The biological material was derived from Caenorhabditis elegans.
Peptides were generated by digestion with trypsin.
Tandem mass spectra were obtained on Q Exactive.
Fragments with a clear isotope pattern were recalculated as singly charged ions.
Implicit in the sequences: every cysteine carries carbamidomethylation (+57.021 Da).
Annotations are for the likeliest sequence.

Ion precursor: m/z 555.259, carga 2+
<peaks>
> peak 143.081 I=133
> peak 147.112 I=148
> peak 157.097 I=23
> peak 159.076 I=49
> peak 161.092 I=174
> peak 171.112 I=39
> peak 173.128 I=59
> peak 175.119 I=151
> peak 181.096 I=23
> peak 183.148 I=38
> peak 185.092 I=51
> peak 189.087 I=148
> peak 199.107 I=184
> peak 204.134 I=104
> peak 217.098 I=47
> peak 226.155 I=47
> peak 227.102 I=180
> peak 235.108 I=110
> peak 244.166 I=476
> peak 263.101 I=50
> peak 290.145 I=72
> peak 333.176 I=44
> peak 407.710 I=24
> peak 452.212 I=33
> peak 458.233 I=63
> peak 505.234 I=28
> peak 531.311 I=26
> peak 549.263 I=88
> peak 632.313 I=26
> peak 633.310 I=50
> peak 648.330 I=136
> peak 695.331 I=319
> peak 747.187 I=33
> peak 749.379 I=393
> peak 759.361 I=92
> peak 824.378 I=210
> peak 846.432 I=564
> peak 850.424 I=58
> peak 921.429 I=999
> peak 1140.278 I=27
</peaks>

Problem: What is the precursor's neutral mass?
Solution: The calculation (m/z − 1.00728) × 2 returns 1108.503 Da.

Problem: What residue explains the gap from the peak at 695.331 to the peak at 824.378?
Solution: With a residue mass of 129.043, glutamate (E) matches the gap of 129.047.

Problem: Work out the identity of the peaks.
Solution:
147.112,y1+
161.092,a2+
189.087,b2+
204.134,y2+
333.176,y3+
452.212,y8-H2O++
695.331,y6+
824.378,y7+
921.429,y8+

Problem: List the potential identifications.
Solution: STPETNFEGK (confidence 99%)

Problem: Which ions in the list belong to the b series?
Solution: b2.

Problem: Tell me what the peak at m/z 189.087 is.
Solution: m/z 189.087 = b2+; the first 2 residues (ST), charge 1+.

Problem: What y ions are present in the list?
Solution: y1, y2, y3, y6, y7 and y8.

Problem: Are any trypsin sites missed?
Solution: There are none.